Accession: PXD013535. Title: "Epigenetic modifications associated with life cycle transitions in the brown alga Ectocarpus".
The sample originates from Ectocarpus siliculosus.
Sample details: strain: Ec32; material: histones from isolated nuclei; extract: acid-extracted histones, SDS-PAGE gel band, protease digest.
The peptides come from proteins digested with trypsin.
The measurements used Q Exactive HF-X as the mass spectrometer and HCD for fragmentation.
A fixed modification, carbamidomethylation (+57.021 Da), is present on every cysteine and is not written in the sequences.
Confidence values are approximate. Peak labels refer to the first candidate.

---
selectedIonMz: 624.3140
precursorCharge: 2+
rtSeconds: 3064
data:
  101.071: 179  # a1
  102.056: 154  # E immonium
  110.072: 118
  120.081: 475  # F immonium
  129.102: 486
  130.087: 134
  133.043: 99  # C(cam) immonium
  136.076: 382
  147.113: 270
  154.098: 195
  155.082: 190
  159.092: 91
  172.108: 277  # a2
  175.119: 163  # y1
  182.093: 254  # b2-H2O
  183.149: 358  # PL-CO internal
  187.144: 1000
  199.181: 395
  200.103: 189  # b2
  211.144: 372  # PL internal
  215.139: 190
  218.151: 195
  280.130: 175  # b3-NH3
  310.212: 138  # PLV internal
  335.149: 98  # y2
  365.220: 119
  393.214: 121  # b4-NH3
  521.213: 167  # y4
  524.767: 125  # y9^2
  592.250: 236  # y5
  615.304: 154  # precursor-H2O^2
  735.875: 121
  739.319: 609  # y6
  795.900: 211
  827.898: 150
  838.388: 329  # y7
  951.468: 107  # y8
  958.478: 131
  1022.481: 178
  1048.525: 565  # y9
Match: QAPLVFAGECR [99%]
Modified residues: only the fixed ones | Monoisotopic mass: 1246.6128 Da | Error: +0.5 ppm | Bond coverage: 8 of 10 | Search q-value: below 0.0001 | Source protein: Phospho-2-dehydro-3-deoxyheptonate aldolase (Esi_0145_0051, D8LFA5) | Position in protein: 103-113 | Organism: Ectocarpus siliculosus | Order not shown by the fragments: Q1-A2, G8-E9